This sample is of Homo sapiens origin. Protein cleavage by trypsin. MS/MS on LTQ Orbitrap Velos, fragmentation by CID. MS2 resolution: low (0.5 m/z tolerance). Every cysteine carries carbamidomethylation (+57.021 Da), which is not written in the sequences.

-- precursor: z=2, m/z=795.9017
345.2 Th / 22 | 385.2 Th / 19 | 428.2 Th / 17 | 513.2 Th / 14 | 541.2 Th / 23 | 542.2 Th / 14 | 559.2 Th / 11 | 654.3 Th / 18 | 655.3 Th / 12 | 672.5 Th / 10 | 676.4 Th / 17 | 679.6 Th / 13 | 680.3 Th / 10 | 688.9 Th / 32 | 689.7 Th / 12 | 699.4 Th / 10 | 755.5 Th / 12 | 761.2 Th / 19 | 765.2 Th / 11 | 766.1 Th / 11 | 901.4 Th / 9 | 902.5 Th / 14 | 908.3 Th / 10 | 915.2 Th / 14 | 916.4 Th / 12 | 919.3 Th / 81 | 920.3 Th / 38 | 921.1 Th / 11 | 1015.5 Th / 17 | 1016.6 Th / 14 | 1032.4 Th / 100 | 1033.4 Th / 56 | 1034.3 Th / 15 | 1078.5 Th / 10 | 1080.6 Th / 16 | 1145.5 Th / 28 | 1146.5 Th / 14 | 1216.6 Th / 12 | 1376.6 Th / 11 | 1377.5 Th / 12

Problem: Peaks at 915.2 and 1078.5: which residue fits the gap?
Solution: The residue matching the gap of 163.3 is tyrosine (Y), residue mass 163.1.

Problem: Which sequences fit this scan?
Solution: TICAILENYQTEK[Label:13C(6)15N(2)]
Match confidence: 99%

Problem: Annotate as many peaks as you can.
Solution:
385.2 → y3 +TEK[Label:13C(6)15N(2)]
513.2 → y4 +Q
676.4 → y5 +Y
919.3 → y7 +EN
1032.4 → y8 +L
1145.5 → y9 +I
1216.6 → y10 +A
1376.6 → y11 +C
688.9 → y11++
559.2 → b5
672.5 → b6 +L
915.2 → b8 +EN
1078.5 → b9 +Y
1015.5 → y8-NH3
428.2 → b4-H2O
541.2 → b5-H2O
654.3 → b6-H2O
920.3 → y7 M+1
1016.6 → y8-NH3 M+1
1033.4 → y8 M+1
1146.5 → y9 M+1
1377.5 → y11 M+1

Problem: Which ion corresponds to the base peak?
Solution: It is y8 at m/z 1032.4: the last 8 residues (LENYQTEK), charge 1+.

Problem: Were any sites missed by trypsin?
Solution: No, none.